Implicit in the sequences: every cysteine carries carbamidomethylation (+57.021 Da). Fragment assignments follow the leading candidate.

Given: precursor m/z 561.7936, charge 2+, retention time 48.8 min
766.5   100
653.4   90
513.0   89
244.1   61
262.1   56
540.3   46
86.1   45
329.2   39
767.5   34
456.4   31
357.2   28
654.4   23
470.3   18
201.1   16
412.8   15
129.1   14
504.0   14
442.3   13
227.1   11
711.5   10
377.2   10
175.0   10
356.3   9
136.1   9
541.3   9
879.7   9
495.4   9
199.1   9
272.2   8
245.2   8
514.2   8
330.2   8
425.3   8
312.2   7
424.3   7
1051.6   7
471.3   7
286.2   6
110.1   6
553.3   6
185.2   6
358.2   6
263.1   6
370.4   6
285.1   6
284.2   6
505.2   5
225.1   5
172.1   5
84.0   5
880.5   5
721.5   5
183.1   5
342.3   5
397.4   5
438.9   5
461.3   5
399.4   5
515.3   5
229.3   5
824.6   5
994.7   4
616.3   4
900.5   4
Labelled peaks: 175.0 -> y1 +R, 262.1 -> y2 +S, 377.2 -> y3 +D, 540.3 -> y4 +Y, 653.4 -> y5 +I, 766.5 -> y6 +L, 879.7 -> y7 +I, 1051.6 -> y9 +GD, 129.1 -> b2 +AG, 244.1 -> b3 +D, 357.2 -> b4 +I, 470.3 -> b5 +L, 227.1 -> b3-NH3, 329.2 -> a4, 442.3 -> a5, 86.1 -> Imm-L/I, 136.1 -> Imm-Y, 358.2 -> b4 M+1, 471.3 -> b5 M+1, 541.3 -> y4 M+1, 654.4 -> y5 M+1, 767.5 -> y6 M+1, 880.5 -> y7 M+1
First choice: AGDILIYDSR
Estimated confidence: 99%
Modifications: none
Calculated monoisotopic mass: 1121.5717 Da
Matched intensity: 63%
Backbone bonds with an ion: 9 of 9
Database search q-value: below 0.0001
From protein: Phytanoyl-CoA dioxygenase (PhyH) superfamily protein (TGME49_313970, S8EXT4)
Species: Toxoplasma gondii

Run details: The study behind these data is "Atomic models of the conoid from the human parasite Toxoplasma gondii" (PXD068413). Derived from Toxoplasma gondii. Digestion enzyme: trypsin. Which instrument? Orbitrap Eclipse. Expect fragment mass errors of up to 0.5 m/z.